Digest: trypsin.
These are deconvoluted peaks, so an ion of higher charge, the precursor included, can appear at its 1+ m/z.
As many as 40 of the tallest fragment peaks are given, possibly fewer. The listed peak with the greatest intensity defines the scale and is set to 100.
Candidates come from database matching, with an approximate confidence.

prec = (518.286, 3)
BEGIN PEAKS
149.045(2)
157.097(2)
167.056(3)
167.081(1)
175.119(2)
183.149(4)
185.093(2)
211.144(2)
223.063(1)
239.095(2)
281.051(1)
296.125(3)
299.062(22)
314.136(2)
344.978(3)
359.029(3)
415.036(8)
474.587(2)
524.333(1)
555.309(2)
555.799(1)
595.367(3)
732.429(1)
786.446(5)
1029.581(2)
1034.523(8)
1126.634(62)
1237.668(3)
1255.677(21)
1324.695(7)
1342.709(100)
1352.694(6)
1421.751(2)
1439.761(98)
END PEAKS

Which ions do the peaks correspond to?
y1 +R at 175.12, y8 at 786.45, y10 +SR at 1029.58, y11 +P at 1126.63, y12 +E at 1255.68, y13 +S at 1342.71, y14 +P at 1439.76, b2 +LP at 211.14, y11-NH3++ at 555.31, y12-H2O at 1237.67, y13-H2O at 1324.70, y14-H2O at 1421.75, a2 at 183.15, internal VG at 157.10, internal PS-H2O at 167.08, internal PS at 185.09, internal PSE-H2O at 296.13, internal PSE at 314.14

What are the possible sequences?
LPSEPSRPTGTVVGR
Conf.: firm

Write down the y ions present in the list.
y1, y8, y10, y11, y12, y13 and y14.